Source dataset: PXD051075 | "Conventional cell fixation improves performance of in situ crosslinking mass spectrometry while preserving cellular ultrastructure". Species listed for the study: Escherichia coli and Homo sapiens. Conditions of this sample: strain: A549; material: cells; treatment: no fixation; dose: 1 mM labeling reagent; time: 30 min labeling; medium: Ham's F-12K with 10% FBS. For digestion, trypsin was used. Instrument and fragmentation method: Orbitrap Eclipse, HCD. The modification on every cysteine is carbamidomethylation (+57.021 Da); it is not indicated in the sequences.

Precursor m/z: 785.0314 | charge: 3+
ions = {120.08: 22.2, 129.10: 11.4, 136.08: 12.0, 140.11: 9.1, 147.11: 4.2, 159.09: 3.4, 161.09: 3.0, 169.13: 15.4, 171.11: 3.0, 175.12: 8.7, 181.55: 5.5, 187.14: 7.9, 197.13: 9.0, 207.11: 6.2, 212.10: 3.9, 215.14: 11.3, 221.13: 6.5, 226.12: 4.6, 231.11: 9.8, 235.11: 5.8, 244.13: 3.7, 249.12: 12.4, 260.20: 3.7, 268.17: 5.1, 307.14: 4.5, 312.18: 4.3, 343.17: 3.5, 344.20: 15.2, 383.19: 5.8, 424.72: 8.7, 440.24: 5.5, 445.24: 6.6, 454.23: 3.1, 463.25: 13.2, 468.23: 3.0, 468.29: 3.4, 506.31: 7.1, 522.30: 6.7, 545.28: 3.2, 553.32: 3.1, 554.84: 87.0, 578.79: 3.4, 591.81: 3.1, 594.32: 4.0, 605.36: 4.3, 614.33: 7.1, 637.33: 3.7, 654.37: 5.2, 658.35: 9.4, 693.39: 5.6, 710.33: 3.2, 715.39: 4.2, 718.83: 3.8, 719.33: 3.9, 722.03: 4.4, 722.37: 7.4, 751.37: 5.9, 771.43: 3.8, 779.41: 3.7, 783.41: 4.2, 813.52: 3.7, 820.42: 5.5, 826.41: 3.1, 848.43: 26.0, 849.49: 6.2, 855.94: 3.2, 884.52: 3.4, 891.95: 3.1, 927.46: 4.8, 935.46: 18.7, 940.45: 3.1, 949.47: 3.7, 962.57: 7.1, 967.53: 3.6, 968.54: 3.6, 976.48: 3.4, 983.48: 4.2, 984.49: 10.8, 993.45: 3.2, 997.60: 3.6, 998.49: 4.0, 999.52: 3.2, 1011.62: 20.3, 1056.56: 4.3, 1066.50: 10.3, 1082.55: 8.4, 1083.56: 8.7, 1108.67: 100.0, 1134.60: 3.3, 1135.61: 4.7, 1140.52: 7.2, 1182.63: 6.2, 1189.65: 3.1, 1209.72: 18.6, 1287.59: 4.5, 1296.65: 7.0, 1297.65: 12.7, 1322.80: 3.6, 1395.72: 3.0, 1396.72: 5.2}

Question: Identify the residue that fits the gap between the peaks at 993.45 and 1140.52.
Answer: It works out to 147.07, which fits phenylalanine (F) (residue mass 147.07).

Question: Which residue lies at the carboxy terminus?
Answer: The residue is arginine (R).

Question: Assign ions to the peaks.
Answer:
y1: 175.12
y4: 522.30
y5: 637.33
y6: 751.37
y7: 848.43
y7++: 424.72
y8: 935.46
y8++: 468.23
y9: 1066.50
b2: 235.11
b9: 993.45
b10: 1140.52
b11: 1287.59
a2: 207.11
imm. F: 120.08
imm. Y: 136.08

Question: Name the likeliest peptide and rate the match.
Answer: YASIEKN[+0.9840]GEFFMSPNDFVTR (90%)